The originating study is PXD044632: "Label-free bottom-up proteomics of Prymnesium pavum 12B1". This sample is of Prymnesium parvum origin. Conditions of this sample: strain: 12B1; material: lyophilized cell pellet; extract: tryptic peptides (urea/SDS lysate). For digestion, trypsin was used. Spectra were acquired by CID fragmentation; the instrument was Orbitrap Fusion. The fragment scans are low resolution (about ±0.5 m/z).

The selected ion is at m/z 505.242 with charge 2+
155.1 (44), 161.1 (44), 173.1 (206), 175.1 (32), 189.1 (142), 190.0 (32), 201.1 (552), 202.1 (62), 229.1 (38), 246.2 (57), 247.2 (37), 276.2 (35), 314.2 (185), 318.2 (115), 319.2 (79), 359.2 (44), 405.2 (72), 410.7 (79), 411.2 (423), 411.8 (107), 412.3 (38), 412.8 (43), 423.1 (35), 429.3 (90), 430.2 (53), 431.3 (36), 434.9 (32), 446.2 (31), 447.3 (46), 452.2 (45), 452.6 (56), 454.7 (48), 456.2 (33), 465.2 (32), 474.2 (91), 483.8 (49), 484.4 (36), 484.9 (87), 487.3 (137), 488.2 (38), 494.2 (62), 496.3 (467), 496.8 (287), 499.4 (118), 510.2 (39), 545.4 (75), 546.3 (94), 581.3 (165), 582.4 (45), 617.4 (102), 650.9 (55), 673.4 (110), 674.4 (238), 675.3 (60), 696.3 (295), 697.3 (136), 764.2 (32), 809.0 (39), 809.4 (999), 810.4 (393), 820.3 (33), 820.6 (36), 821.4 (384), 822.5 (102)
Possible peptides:
  AELDASFEK, 0.99
Modified residues: none | Intensity explained: 52% | Backbone bonds with an ion: 5 of 8 | Source protein: Uncharacterized protein (AB1Y20_000244, A0AB34K4V7) | Protein positions: 257-265 | Taxon: Prymnesium parvum | Neutral mass: 1008.469 Da | Order not fixed by the main ion series: A1-E2, S6-F7, E8-K9
Assigned peaks:
y7: 809.4
b2: 201.1
precursor-H2O^2: 496.3
b4-H2O: 411.2
y7 isotope: 810.4
y6: 696.3
a2: 173.1
b3: 314.2
y5: 581.3
y6 isotope: 697.3
b4: 429.3
y5 isotope: 582.4
y4: 510.2
y2: 276.2